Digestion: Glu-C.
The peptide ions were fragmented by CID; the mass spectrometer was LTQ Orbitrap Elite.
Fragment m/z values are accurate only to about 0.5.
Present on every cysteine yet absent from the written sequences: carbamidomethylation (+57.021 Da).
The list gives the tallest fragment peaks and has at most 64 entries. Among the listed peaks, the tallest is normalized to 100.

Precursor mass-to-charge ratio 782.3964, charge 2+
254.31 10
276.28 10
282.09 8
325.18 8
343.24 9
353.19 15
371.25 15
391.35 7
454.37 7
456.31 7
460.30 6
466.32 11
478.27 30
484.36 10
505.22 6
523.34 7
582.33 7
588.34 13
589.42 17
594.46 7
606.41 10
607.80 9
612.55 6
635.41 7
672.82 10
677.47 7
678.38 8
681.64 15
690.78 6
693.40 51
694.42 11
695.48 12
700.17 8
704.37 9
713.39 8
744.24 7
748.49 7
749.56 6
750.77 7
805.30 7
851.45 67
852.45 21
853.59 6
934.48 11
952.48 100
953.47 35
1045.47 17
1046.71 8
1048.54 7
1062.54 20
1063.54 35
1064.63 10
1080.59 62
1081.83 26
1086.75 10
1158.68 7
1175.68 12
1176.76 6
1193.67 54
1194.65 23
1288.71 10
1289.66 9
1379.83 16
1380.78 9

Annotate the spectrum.
m/z 276.28: y2
m/z 391.35: y3
m/z 478.27: y4
m/z 606.41: y5
m/z 693.40: y6
m/z 851.45: y8
m/z 952.48: y9
m/z 1080.59: y10
m/z 1193.67: y11
m/z 1379.83: y13
m/z 371.25: b4
m/z 484.36: b5
m/z 612.55: b6
m/z 713.39: b7
m/z 1086.75: b11
m/z 1288.71: b13
m/z 460.30: y4-H2O
m/z 589.42: y5-NH3
m/z 934.48: y9-H2O
m/z 1062.54: y10-H2O
m/z 1063.54: y10-NH3
m/z 1175.68: y11-H2O
m/z 681.64: y13-H2O^2
m/z 254.31: b3-H2O
m/z 353.19: b4-H2O
m/z 466.32: b5-H2O
m/z 594.46: b6-H2O
m/z 695.48: b7-H2O
m/z 343.24: a4
m/z 456.31: a5
m/z 588.34: y5-H2O or y11-H2O^2
m/z 694.42: y6+i
m/z 852.45: y8+i
m/z 953.47: y9+i
m/z 1064.63: y10-NH3+i
m/z 1176.76: y11-H2O+i
m/z 1194.65: y11+i
m/z 1289.66: b13+i
m/z 1380.78: y13+i

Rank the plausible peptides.
IASVLQTASSQSDKE [0.99]

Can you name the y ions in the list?
y2, y3, y4, y5, y6, y8, y9, y10, y11 and y13.

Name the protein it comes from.
UDP-glucose:glycoprotein glucosyltransferase (gpt1, Q09140), residues 1421 to 1435.